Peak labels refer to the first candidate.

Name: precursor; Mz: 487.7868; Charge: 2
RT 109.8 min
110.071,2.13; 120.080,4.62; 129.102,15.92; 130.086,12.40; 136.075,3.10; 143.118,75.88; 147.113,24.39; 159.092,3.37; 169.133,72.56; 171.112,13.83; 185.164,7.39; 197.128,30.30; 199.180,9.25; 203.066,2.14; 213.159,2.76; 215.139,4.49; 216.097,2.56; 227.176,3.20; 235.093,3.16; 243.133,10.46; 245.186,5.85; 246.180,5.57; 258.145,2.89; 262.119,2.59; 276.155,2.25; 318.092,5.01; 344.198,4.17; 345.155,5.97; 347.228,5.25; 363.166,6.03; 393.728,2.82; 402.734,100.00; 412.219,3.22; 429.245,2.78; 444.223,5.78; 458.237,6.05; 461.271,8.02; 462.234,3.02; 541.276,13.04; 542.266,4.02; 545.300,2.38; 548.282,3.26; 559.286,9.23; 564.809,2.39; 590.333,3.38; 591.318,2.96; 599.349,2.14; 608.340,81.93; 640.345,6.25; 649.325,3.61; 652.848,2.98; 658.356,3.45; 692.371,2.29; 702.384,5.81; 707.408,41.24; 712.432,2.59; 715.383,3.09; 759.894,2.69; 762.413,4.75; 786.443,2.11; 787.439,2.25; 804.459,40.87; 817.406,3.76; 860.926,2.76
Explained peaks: 147.113 -> y1 +K | 246.180 -> y2 +V | 347.228 -> y3 +T | 461.271 -> y4 +N | 608.340 -> y5 +F | 707.408 -> y6 +V | 804.459 -> y7 +P | 402.734 -> y7(2+) | 171.112 -> b2 +GL | 129.102 -> y1-18 | 130.086 -> y1-17 | 590.333 -> y5-18 | 591.318 -> y5-17 | 786.443 -> y7-18 | 787.439 -> y7-17 | 393.728 -> y7-18(2+) | 143.118 -> a2 | 169.133 -> internal PV-28 | 197.128 -> internal PV | 216.097 -> internal NT | 262.119 -> internal FN | 344.198 -> internal PVF | 345.155 -> internal FNT-18 | 363.166 -> internal FNT | 458.237 -> internal PVFN | 462.234 -> internal VFNT | 559.286 -> internal PVFNT | 658.356 -> internal PVFNTV | 120.080 -> Imm-F
Possible sequences: {"GLPVFNTVK": "99%"}
Formula: C46H75N11O12; Mass error: -0.6 ppm; Intensity explained: 80%; Backbone bonds with an ion: 7 of 8; Protein: Succinate--CoA ligase [ADP/GDP-forming] subunit alpha, mitochondrial (SUCLG1, P53597); Residues: 97-105; Organism: Homo sapiens; Observed mass: 973.559 Da; Specificity: one end was not made by the enzyme; Order not fixed by the main ion series: G1-L2

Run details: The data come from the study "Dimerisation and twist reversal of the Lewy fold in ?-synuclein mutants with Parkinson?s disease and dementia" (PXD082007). The sample analysed here came from Homo sapiens. The protease here was trypsin. These are HCD spectra.